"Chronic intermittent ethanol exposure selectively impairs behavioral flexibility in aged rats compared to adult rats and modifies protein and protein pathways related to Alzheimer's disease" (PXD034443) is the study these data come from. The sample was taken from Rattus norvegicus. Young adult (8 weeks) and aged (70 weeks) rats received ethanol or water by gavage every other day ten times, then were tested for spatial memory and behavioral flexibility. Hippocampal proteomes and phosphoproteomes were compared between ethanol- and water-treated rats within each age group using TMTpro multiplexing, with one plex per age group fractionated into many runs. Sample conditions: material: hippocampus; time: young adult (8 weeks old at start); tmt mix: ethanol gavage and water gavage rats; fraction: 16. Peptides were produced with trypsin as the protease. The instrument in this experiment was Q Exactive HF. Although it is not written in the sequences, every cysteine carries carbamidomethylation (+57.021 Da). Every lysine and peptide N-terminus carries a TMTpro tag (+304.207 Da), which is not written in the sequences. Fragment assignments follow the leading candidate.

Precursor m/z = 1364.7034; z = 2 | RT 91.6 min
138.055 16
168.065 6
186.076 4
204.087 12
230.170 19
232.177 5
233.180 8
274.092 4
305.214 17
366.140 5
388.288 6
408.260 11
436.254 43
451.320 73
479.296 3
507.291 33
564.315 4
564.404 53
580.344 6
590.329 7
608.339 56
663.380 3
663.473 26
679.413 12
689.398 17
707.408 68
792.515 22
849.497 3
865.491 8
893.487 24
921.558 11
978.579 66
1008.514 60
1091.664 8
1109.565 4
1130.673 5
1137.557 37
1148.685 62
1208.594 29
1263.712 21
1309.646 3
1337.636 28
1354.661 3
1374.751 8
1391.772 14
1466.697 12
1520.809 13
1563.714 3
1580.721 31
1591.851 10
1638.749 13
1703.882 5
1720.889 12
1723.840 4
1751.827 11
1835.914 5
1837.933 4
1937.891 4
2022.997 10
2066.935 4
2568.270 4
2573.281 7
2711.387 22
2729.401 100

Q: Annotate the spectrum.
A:
- 451.320: y1 +K
- 564.404: y2 +L
- 663.473: y3 +V
- 792.515: y4 +E
- 921.558: y5 +E
- 978.579: y6 +G
- 1091.664: y7 +I
- 1148.685: y8 +G
- 1263.712: y9 +D
- 1391.772: y10 +Q
- 1520.809: y11 +E
- 1591.851: y12 +A
- 1720.889: y13 +E
- 1835.914: y14 +D
- 436.254: b1 +M
- 507.291: b2 +A
- 608.339: b3 +T
- 707.408: b4 +V
- 893.487: b5 +W
- 1008.514: b6 +D
- 1137.557: b7 +E
- 1208.594: b8 +A
- 1337.636: b9 +E
- 1580.721: b11 +QD
- 1130.673: y8-H2O
- 1374.751: y10-NH3
- 590.329: b3-H2O
- 689.398: b4-H2O
- 408.260: a1
- 479.296: a2
- 580.344: a3
- 679.413: a4
- 865.491: a5
- 1109.565: a7
- 1309.646: a9
- 305.214: tag ion

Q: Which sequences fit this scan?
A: MATVWDEAEQDGIGEEVLK
Confidence: 99%

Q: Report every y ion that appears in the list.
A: y1, y2, y3, y4, y5, y6, y7, y8, y9, y10, y11, y12, y13 and y14.

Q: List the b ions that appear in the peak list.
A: b1, b2, b3, b4, b5, b6, b7, b8, b9 and b11.

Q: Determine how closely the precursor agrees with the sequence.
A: The theoretical value, m/z 1364.7034, yields a relative error of 0.0 ppm.